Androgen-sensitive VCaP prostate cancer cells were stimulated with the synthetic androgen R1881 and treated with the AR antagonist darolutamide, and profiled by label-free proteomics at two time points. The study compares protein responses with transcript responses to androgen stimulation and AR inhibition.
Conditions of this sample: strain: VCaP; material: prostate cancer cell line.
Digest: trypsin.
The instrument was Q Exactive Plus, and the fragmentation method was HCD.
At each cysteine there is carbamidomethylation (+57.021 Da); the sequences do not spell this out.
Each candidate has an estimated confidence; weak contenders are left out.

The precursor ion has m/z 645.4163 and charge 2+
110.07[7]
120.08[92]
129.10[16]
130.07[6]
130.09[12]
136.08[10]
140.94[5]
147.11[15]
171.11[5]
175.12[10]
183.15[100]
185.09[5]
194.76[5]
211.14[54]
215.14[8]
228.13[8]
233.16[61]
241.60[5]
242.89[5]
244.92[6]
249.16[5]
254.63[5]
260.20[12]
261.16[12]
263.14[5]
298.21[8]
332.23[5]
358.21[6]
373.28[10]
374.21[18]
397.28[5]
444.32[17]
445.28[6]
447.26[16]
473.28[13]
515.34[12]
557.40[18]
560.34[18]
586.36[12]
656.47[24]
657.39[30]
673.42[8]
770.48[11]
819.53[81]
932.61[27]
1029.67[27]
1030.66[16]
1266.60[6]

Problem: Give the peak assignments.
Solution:
y1 +K	147.11
y2 +L	260.20
y3 +L	373.28
y4 +A	444.32
y5 +L	557.40
y6 +V	656.47
y7 +Y	819.53
y8 +L	932.61
y9 +P	1029.67
y9 2+	515.34
b2 +LF	261.16
b3 +P	358.21
y1-H2O	129.10
y1-NH3	130.09
a2	233.16
internal PL-CO	183.15
internal PL	211.14
internal YV	263.14
internal PLY	374.21
internal VLAL	397.28
internal YVLA	447.26
internal PLYV	473.28
internal PLYVL	586.36
internal PLYVLA	657.39
Imm-F	120.08
Imm-Y	136.08

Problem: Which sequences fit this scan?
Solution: LFPLYVLALLK 0.99

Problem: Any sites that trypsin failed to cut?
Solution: The peptide contains none.

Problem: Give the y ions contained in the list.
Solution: y1, y2, y3, y4, y5, y6, y7, y8 and y9.

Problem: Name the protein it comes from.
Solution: Protein transport protein Sec24B (SEC24B, O95487), residues 1073 to 1083.